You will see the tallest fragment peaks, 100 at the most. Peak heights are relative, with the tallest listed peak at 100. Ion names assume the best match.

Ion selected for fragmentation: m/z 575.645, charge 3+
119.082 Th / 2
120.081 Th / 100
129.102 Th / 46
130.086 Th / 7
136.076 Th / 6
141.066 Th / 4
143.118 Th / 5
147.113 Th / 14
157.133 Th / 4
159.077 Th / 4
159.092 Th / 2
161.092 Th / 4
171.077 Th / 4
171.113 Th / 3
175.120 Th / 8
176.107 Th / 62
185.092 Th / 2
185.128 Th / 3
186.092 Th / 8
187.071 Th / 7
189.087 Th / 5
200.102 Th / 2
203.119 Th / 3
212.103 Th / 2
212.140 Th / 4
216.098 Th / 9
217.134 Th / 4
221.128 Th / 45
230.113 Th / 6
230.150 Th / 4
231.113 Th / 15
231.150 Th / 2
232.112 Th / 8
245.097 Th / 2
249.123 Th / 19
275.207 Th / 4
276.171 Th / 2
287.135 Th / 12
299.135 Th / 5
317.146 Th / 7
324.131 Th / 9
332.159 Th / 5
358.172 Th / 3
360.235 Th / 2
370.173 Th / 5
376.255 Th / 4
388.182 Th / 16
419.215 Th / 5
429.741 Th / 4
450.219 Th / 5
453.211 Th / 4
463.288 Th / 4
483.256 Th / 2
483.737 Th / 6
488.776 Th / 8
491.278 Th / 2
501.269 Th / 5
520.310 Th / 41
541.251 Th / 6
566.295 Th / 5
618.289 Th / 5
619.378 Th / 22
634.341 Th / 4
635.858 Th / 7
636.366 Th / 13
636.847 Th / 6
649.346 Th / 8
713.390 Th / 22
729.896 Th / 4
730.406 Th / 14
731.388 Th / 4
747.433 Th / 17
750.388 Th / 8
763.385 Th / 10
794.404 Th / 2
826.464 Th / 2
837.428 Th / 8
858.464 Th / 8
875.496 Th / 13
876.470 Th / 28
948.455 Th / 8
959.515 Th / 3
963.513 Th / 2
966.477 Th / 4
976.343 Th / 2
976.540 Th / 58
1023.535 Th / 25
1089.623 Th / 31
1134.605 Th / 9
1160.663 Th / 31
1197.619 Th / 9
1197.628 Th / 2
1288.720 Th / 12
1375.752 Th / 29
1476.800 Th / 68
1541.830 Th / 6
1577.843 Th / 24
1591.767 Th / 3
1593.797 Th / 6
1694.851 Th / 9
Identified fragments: 147.113: y1, 275.207: y2, 376.255: y3, 463.288: y4, 520.310: y5, 619.378: y6, 747.433: y7, 875.496: y8, 976.540: y9, 488.776: y9^2+, 1089.623: y10, 1160.663: y11, 1288.720: y12, 1375.752: y13, 1476.800: y14, 1577.843: y15, 249.123: b2, 129.102: y1-18, 130.086: y1-17, 730.406: y7-17, 858.464: y8-17, 429.741: y8-17^2+, 959.515: y9-17, 635.858: y12-18^2+, 729.896: y14-18^2+, 231.113: b2-18, 332.159: b3-18, 618.289: b6-18, 221.128: a2, 157.133: internal AI-28, 161.092: internal TS-28, 171.077: internal TS-18, 185.128: internal AI, 189.087: internal TS, 200.102: internal QA, 212.103: internal TQ-18, 212.140: internal TK-18, 216.098: internal SQ, 230.113: internal TQ, 230.150: internal TK, 287.135: internal SQA, 299.135: internal TSQ-18, 317.146: internal TSQ, 358.172: internal TQQ, 388.182: internal TSQA, 120.081: Imm-F
Candidate: FTTSQAITQQVGSTKK
Assignment confidence: very high, 99%
Alternatives: none in contention
Theoretical neutral mass: 1723.9105 Da
Matched intensity: 66%
Backbone bonds with an ion: 15 of 15
Stretches of unproven order: none

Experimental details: Organism(s): Nematostella vectensis. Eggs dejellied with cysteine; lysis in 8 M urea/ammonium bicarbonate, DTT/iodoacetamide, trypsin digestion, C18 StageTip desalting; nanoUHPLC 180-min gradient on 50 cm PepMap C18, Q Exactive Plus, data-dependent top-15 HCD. Protease used: trypsin. Peaks come from MaxQuant's processed lists, in which most multiply charged fragments are given as 1+.